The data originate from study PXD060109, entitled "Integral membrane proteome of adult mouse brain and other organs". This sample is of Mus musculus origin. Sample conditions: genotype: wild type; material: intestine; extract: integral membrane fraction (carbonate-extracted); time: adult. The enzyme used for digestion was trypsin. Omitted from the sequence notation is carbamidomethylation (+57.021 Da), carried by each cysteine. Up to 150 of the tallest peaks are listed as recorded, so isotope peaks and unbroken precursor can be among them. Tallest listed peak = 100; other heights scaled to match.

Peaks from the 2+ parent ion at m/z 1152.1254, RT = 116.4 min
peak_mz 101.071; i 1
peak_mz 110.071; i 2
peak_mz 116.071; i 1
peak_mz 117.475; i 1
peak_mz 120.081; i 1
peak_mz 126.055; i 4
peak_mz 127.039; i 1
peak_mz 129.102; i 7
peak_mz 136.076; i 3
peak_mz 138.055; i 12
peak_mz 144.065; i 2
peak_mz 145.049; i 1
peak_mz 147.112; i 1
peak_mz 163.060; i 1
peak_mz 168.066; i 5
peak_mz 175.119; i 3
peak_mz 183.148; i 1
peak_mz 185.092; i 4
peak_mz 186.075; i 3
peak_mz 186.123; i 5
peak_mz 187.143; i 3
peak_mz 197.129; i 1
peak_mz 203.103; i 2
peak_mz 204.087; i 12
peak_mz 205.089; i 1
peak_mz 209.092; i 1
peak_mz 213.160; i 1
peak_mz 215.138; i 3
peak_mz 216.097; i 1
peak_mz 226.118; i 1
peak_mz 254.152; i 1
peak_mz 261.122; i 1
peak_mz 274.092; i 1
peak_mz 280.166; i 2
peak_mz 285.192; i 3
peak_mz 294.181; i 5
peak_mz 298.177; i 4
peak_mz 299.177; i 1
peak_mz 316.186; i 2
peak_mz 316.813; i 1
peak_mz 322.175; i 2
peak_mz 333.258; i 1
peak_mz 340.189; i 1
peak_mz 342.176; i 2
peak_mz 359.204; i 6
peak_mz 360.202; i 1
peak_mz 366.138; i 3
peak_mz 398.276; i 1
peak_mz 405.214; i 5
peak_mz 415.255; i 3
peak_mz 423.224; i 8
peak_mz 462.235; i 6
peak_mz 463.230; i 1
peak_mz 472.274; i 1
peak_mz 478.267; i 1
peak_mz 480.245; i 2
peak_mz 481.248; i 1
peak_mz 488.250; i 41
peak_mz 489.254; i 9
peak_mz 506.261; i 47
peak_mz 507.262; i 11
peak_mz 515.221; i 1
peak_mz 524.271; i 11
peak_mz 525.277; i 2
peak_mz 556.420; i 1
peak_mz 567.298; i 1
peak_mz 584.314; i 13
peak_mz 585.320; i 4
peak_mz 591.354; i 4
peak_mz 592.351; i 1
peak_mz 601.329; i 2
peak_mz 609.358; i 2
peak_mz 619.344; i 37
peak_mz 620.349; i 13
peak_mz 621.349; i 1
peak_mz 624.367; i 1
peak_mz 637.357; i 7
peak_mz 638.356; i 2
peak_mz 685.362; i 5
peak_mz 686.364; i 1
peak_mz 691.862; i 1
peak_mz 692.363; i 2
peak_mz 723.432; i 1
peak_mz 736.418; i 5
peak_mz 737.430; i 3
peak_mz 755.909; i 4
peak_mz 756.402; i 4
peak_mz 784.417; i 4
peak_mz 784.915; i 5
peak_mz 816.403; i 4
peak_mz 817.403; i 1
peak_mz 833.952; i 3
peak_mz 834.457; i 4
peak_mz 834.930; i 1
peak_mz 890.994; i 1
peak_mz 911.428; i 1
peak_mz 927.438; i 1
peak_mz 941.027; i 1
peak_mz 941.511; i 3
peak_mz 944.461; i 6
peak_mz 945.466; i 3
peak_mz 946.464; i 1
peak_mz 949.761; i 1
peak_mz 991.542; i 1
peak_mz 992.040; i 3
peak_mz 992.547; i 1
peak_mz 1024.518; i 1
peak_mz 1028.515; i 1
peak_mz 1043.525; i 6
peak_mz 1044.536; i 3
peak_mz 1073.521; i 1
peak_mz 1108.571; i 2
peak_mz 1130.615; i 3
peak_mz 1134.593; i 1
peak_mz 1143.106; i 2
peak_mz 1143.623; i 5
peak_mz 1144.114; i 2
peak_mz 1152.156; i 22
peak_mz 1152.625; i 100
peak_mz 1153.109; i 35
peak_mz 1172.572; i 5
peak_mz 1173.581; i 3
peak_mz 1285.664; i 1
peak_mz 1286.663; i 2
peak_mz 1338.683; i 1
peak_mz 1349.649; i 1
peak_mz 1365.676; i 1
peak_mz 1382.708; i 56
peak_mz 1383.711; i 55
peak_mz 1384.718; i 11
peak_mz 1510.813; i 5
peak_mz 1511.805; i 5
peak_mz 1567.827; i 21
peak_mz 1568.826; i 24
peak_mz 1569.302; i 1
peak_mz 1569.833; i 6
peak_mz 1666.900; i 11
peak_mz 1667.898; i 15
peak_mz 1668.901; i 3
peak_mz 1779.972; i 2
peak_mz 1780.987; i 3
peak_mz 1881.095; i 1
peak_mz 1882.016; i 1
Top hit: [-17.0265]-QPITTIVGKPIEVQMTPQPSR (secure)
Formula: C102H171N27O31S; Cleavages seen: 17 of 20; Measured neutral mass: 2302.236 Da; Order not shown by the fragments: Q1-P2, P17-Q18, P19-S20
Interpreted peaks: 101.071 Imm-Q, 175.119 y1+, 185.092 int(PS), 186.123 int(GK), 187.143 int(IT-CO), 197.129 int(IT-H2O), 203.103 int(TT), 209.092 b2+, 213.160 int(IV), 215.138 int(IT), 226.118 int(PQ), 285.192 int(VGK), 294.181 a3+, 298.177 int(ITT-H2O), 299.177 int(ITT-H2O) M+1, 316.186 int(ITT), 322.175 b3+, 340.189 int(PIE), 342.176 y3-NH3+, 359.204 y3+, 398.276 int(IVGK), 405.214 b4-H2O+, 415.255 int(TTIV), 423.224 b4+, 506.261 b5-H2O+, 507.262 b5-H2O+ M+1, 524.271 b5+, 525.277 b5+ M+1, 584.314 y5+, 585.320 y5+ M+1, 609.358 a6+, 619.344 b6-H2O+, 620.349 b6-H2O+ M+1, 621.349 b6-H2O+ M+2, 637.357 b6+, 638.356 b6+ M+1, 685.362 y6+, 686.364 y6+ M+1, 691.862 y12++, 692.363 y12++ M+1, 736.418 b7+, 755.909 y13++, 784.417 y14++, 784.915 y14++ M+1, 816.403 y7+, 817.403 y7+ M+1, 833.952 y15++, 834.457 y15++ M+1, 927.438 y8-NH3+, 944.461 y8+, 945.466 y8+ M+1, 946.464 y8+ M+2, 991.542 y18++, 992.040 y18++ M+1, 992.547 y18++ M+2, 1043.525 y9+, 1044.536 y9+ M+1, 1172.572 y10+, 1173.581 y10+ M+1, 1285.664 y11+, 1286.663 y11+ M+1, 1365.676 y12-NH3+, 1382.708 y12+, 1383.711 y12+ M+1, 1384.718 y12+ M+2, 1510.813 y13+, 1511.805 y13+ M+1, 1567.827 y14+, 1568.826 y14+ M+1, 1569.833 y14+ M+2, 1666.900 y15+, 1667.898 y15+ M+1, 1668.901 y15+ M+2, 1779.972 y16+, 1780.987 y16+ M+1